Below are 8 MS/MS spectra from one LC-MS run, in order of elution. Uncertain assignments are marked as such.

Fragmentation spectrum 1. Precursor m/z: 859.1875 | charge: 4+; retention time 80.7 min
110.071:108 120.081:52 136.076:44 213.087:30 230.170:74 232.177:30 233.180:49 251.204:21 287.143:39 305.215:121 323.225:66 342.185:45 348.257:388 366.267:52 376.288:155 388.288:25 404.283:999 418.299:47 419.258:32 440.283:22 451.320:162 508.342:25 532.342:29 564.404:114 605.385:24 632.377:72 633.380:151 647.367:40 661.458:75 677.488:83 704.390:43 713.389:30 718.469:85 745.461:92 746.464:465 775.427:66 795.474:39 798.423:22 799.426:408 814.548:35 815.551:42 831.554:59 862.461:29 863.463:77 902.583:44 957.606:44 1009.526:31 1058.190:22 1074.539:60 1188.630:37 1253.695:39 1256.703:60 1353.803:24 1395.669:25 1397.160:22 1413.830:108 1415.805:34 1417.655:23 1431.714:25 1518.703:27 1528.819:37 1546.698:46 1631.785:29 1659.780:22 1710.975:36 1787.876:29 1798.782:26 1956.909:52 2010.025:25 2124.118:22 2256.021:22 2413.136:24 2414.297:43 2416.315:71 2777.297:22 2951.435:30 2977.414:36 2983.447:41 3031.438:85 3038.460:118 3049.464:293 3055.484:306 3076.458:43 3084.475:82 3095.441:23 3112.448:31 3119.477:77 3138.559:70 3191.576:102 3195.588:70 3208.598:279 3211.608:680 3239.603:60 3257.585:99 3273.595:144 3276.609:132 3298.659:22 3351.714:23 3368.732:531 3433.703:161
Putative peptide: (+304.21)-LNFNSEGEAEELM(+15.99)VDNWRPAQPLK(+304.21) with a sodium ion in place of a proton (+21.982 Da); the site is not settled, possible
Ions assigned: y1 = 451.32; whole tag = 305.22; y2 = 564.40; y9 = 1413.83; b5-NH3 = 863.46; y3 = 661.46; b15-CH4SO = 1956.91; immonium F = 120.08; b1 = 418.30; b11 = 1546.70; y6 = 957.61; b23 = 2983.45; b6 = 1009.53; a12 = 1631.79; b2 = 532.34; a11 = 1518.70; b10 = 1395.67; b18-CH4SO = 2413.14; b12 = 1659.78

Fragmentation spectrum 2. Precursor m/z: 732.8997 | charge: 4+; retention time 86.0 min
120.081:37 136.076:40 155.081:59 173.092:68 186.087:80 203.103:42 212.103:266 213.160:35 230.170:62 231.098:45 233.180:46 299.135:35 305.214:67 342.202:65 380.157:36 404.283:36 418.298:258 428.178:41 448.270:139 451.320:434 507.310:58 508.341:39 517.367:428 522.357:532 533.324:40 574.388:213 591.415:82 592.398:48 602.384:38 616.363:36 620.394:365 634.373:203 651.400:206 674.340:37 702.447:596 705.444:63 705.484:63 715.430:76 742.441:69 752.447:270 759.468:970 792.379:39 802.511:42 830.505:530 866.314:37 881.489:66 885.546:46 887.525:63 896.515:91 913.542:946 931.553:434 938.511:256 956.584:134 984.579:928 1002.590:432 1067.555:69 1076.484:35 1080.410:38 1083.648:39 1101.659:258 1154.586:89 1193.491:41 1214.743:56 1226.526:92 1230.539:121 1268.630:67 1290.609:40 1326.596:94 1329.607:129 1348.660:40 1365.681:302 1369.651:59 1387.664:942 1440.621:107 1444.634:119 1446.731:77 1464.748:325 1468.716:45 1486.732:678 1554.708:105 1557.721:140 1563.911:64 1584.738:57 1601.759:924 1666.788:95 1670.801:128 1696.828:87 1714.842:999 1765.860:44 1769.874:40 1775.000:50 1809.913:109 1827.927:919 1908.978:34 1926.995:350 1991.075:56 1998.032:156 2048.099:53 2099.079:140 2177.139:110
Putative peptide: (+304.21)-LVGQGATAVLLDVPNSEGETEAK(+304.21) and a sodium ion in place of a proton (+21.982 Da), position not fixed by the fragments, probable
Protein: 3-hydroxyacyl-CoA dehydrogenase type-2 (Hsd17b10, O70351) | Location: 30-52
Ions assigned: y13 = 1714.84; b5 = 759.47; b7-H2O = 913.54; b8-H2O = 984.58; y12 = 1601.76; y14 = 1827.93; b4 = 702.45; y2 = 522.36; b6 = 830.51; y1 = 451.32; b7 = 931.55; b8 = 1002.59; b2 = 517.37; y15 = 1927.00; y11 = 1464.75; y10 = 1365.68; y4 = 752.45; int(PN) = 212.10; b9 = 1101.66; b1 = 418.30; y6 = 938.51; b3 = 574.39; y3 = 651.40; y3-NH3 = 634.37; y16 = 1998.03; y17 = 2099.08; b19 = 2177.14; y14-H2O = 1809.91; y8 = 1154.59; y13-H2O = 1696.83; int(GQ) = 186.09; y11-H2O = 1446.73; y7 = 1067.56; b5-NH3 = 742.44; int(AT) = 173.09; whole tag = 305.21; y9 = 1268.63; y5 = 881.49; b13 = 1563.91; int(AT-H2O) = 155.08; y12-NH3 = 1584.74; b10 = 1214.74; b17 = 1991.08; b18 = 2048.10; b15 = 1775.00; int(ET) = 231.10; int(ET-CO) = 203.10; a6 = 802.51; int(PNSE) = 428.18; y10-NH3 = 1348.66; b9-H2O = 1083.65; y12-H2O++ = 792.38; y10-H2O++ = 674.34; int(PNS) = 299.14; int(VL) = 213.16; y15-H2O = 1908.98

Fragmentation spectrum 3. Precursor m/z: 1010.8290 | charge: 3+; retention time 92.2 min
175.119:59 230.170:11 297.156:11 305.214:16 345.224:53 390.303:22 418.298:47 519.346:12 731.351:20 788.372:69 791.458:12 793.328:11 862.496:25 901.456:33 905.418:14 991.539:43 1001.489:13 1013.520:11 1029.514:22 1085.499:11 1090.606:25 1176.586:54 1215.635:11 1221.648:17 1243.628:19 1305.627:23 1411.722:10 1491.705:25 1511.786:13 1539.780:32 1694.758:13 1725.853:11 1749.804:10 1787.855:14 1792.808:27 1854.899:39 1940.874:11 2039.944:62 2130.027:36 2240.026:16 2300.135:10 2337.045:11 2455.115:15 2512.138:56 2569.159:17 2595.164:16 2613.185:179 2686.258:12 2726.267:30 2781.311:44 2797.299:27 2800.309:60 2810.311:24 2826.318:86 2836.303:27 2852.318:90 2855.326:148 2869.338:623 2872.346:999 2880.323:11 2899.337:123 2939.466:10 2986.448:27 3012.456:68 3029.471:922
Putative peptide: no peptide assigned

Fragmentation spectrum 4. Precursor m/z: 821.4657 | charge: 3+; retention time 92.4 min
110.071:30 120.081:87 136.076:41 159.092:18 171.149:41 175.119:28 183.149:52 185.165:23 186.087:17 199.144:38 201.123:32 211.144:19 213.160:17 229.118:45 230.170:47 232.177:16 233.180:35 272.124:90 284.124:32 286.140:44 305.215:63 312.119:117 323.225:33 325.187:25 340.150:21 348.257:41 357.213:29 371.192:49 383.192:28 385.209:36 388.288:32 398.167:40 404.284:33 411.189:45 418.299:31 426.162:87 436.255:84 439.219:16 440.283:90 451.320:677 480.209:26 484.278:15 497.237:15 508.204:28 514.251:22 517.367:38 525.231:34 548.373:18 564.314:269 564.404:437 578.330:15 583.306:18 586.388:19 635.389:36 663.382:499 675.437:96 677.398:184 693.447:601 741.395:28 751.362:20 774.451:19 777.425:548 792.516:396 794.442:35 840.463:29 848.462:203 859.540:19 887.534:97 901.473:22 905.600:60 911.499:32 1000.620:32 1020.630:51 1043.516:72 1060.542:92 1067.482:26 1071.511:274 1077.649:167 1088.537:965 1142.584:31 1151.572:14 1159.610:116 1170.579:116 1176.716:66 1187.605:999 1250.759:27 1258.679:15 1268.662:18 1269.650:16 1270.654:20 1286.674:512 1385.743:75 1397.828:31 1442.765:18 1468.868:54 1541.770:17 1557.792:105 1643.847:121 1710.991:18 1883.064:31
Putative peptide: (+304.21)-MQVNAEE(-18.01)VVVGDLVEIK(+304.21), possible; alternatively (+304.21)-MQVNAE(-18.01)EVVVGDLVEIK(+304.21), possible
Positional isomers that this scan does not fully resolve.
Protein: Sodium/potassium-transporting ATPase subunit alpha-3 (Atp1a3, P06687) | Location: 168-184
Ions assigned for the first candidate: b8 = 1187.61; b7 = 1088.54; y1 = 451.32; y3 = 693.45; b4 = 777.43; b9 = 1286.67; b3 = 663.38; y2 = 564.40; y4 = 792.52; b7-NH3 = 1071.51; b2 = 564.31; b5 = 848.46; y7 = 1077.65; int(AEE(-18.01)) = 312.12; b8-NH3 = 1170.58; a8 = 1159.61; b12 = 1557.79; y3-H2O = 675.44; a7 = 1060.54; int(VGD) = 272.12; int(NAEE(-18.01)) = 426.16; b1 = 436.26; b10 = 1385.74; y8 = 1176.72; whole tag = 305.22; y5 = 905.60; y11-NH3 = 1468.87; y6 = 1020.63; int(VVGD) = 371.19; int(AEE(-18.01)V) = 411.19; int(DL) = 229.12; int(GDL) = 286.14; int(VV-CO) = 171.15; int(VV) = 199.14; int(VGDL) = 385.21; a3 = 635.39; int(DL-CO) = 201.12; int(LV-CO) = 185.17; int(EE(-18.01)V) = 340.15; b9-NH3 isotope = 1270.65; b9-H2O = 1268.66; b11 = 1442.77; int(LV) = 213.16; int(NA) = 186.09; int(EE(-18.01)VV) = 439.22; b9-NH3 = 1269.65; a9 = 1258.68

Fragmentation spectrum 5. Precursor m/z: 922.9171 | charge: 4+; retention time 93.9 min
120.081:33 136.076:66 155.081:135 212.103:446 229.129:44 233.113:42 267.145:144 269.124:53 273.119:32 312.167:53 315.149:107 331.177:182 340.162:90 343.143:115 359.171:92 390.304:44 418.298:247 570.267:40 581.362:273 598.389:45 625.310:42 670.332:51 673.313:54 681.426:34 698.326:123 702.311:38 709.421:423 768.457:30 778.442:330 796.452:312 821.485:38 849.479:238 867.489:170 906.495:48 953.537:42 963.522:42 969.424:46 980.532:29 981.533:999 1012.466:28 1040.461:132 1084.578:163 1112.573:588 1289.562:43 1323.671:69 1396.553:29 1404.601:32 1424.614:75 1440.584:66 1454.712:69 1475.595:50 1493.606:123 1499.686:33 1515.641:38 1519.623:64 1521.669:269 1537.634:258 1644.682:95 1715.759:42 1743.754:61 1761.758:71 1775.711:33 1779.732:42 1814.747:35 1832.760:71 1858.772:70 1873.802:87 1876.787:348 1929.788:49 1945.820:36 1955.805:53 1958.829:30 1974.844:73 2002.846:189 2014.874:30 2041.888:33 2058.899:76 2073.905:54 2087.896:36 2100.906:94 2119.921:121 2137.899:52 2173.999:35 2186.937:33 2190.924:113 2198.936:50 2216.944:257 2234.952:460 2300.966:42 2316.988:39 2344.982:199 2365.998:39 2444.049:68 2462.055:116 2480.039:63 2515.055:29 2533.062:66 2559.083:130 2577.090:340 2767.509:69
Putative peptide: (+304.21)-LYQSAGGMPGGMPGGFPGGGAPPSGGASSGPTIEEVD with a calcium ion in place of two protons (+37.947 Da) (unlocalised), possible
Ions assigned: b7 = 981.53; b8 = 1112.57; y25 = 2234.95; int(PGG) = 212.10; b3 = 709.42; y21 = 1876.79; y29 = 2577.09; b4-H2O = 778.44; b4 = 796.45; b2 = 581.36; y16 = 1537.63; y25-H2O = 2216.94; b1 = 418.30; b5-H2O = 849.48; b5 = 867.49; a8 = 1084.58; int(PG) = 155.08; y29-H2O = 2559.08; int(GGMP) = 343.14; int(PGGF) = 359.17; int(PGGGA) = 340.16; y21-H2O = 1858.77; b11 = 1323.67; b12 = 1454.71; immonium Y = 136.08; y15 = 1440.58; y16-H2O = 1519.62; y28 = 2480.04; int(PGGG) = 269.12; y24 = 2137.90; b6-H2O = 906.50; a1 = 390.30; y20 = 1779.73; y2 = 233.11; b7-H2O = 963.52; a7 = 953.54; y26 = 2366.00; a3 = 681.43; immonium F = 120.08; int(SAGG) = 273.12; a4 = 768.46

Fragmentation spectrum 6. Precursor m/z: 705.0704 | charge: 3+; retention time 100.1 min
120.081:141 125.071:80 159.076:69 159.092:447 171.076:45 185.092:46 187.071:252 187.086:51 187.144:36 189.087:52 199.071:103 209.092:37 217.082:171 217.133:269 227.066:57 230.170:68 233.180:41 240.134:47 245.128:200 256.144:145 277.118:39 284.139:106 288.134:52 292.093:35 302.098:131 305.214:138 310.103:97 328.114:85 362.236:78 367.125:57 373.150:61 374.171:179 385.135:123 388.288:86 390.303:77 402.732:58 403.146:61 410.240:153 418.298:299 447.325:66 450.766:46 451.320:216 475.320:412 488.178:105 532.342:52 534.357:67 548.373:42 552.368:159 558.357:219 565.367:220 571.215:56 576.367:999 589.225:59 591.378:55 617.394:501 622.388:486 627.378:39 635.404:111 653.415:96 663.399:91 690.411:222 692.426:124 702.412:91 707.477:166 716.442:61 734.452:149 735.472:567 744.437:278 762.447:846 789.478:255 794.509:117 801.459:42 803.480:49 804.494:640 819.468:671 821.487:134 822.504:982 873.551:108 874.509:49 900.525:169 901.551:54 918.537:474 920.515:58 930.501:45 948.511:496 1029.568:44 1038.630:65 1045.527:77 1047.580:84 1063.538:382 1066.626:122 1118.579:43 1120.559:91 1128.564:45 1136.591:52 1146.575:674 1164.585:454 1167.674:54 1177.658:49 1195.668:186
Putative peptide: (+304.21)-LFGLSPFEPWT(-18.01)TK(+304.21), likely
Ions assigned: b5 = 822.50; b5-H2O = 804.49; b4 = 735.47; y3-H2O = 617.39; b3 = 622.39; y5 = 918.54; immonium W = 159.09; b1 = 418.30; b2 = 565.37; y1 = 451.32; b8 = 1195.67; int(PFE) = 374.17; y5-H2O = 900.53; a4 = 707.48; y2 = 552.37; immonium F = 120.08; whole tag = 305.21; y4 = 821.49; b7 = 1066.63; a5 = 794.51; y3 = 635.40; y6 = 1047.58; a1 = 390.30; y2-H2O = 534.36; a7 = 1038.63; y4-NH3++ = 402.73; b6-H2O = 901.55; a8 = 1167.67; y4-H2O = 803.48; b8-H2O = 1177.66; y5-H2O++ = 450.77; y6-H2O = 1029.57

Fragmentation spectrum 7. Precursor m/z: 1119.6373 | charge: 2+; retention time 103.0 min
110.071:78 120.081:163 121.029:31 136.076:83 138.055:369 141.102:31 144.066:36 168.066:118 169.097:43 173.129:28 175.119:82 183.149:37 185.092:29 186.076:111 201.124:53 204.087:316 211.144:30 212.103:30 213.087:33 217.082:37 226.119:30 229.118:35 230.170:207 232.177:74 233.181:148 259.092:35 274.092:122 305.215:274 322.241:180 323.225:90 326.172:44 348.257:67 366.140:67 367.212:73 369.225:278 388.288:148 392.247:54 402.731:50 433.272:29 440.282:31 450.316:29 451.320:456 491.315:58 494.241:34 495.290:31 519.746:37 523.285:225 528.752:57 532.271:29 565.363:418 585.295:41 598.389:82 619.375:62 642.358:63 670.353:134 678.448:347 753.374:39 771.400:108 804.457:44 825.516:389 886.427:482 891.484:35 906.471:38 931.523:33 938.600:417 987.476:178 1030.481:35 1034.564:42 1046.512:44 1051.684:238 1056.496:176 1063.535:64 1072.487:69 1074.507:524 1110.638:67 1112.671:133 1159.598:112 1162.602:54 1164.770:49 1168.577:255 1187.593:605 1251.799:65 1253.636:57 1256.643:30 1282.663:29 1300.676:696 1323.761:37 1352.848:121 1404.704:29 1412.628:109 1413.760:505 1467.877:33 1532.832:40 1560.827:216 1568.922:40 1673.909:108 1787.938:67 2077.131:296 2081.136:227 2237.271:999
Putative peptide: (+304.21)-W(+31.99)FTDTSIILFLNK(+304.21), probable
Chemical formula: C94[13C]14H166N18[15N]4O28 | Bond coverage: 12 of 12 | Order not shown by the fragments: none
Ions assigned: b8 = 1300.68; b7 = 1187.59; b6 = 1074.51; b9 = 1413.76; b4 = 886.43; y1 = 451.32; y2 = 565.36; y5 = 938.60; y4 = 825.52; y3 = 678.45; whole tag = 305.22; y6 = 1051.68; b1 = 523.29; b10 = 1560.83; b5 = 987.48; b6-H2O = 1056.50; immonium F = 120.08; b2 = 670.35; y9 = 1352.85; a7 = 1159.60; b3 = 771.40; b11 = 1673.91; p-H2O++ = 1110.64; y8 = 1251.80; a2 = 642.36; int(SI) = 201.12; y7 = 1164.77; a6 = 1046.51; y11 = 1568.92; a10 = 1532.83; int(TD) = 217.08; y10 = 1467.88; a1 = 495.29; b8-H2O = 1282.66; int(SI-CO) = 173.13

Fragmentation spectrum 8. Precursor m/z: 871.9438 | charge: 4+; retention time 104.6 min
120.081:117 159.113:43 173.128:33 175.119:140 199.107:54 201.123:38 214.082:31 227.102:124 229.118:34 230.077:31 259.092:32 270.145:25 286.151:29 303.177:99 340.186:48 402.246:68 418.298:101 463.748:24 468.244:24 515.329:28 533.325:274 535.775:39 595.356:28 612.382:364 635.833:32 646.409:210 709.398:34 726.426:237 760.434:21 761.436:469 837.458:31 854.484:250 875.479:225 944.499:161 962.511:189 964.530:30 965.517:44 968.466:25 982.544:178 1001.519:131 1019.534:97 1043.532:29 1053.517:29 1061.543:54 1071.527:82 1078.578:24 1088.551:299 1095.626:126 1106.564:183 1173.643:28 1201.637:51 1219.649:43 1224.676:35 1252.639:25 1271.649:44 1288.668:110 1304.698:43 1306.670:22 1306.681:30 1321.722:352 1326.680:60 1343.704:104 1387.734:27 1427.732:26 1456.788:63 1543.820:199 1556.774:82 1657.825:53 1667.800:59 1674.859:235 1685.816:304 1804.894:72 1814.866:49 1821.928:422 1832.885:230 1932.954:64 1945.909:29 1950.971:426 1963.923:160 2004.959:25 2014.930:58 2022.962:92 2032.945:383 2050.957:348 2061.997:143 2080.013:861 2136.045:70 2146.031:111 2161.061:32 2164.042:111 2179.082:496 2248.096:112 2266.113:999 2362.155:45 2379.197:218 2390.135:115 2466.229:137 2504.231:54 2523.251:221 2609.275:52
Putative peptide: (+304.21)-LDLDNSGSLSVEEFMSLPELQQNPLVQR with a sodium ion in place of a proton (+21.982 Da); the site is not settled, probable
Protein: Calcineurin subunit B type 1 (Ppp3r1, P63100) | Location: 30-57
Ions assigned: y19 = 2266.11; y17 = 2080.01; y18 = 2179.08; b4 = 761.44; y16 = 1950.97; b16-H2O = 2032.95; y5 = 612.38; y11 = 1321.72; b16 = 2050.96; b13 = 1685.82; b8-H2O = 1088.55; b2 = 533.33; y7 = 854.48; y6 = 726.43; b14 = 1832.89; b5 = 875.48; y22 = 2523.25; y20 = 2379.20; b3 = 646.41; b6 = 962.51; b8 = 1106.56; y8 = 982.54; b6-H2O = 944.50; b15 = 1963.92; y17-H2O = 2062.00; y1 = 175.12; y21 = 2466.23; b7-H2O = 1001.52; y9 = 1095.63; int(PE) = 227.10; immonium F = 120.08; b19 = 2390.14; y19-H2O = 2248.10; b17 = 2164.04; b17-H2O = 2146.03; b10-H2O = 1288.67; b1 = 418.30; y2 = 303.18; b7 = 1019.53; a16 = 2022.96; a14 = 1804.89; a17 = 2136.05; y3 = 402.25; y16-H2O = 1932.95; b13-H2O = 1667.80; int(PE-CO) = 199.11; a13 = 1657.83; b9-H2O = 1201.64; b14-H2O = 1814.87; int(LPE) = 340.19; y20-NH3 = 2362.16; y8-NH3 = 965.52; y11-NH3 = 1304.70; b9 = 1219.65; int(SL) = 201.12; y10 = 1224.68; y6-NH3 = 709.40; int(DL) = 229.12; int(SL-CO) = 173.13; y18-H2O = 2161.06; y7-NH3 = 837.46; int(DN) = 230.08; b10 = 1306.68; b15-H2O = 1945.91; y2-NH3 = 286.15; y5-NH3 = 595.36; y4 = 515.33; b11-H2O = 1387.73; int(PELQ) = 468.24

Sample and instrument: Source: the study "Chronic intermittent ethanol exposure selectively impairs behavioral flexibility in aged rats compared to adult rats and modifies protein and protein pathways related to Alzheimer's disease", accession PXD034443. The analysed material came from Rattus norvegicus. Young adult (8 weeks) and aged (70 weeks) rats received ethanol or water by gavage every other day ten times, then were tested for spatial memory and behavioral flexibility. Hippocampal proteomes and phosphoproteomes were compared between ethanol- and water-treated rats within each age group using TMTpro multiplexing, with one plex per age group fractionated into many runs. Recorded for this sample: material: hippocampus; time: aged (70 weeks old at start); tmt mix: ethanol gavage and water gavage rats; fraction: 1. Protein cleavage by trypsin. MS used: Q Exactive HF.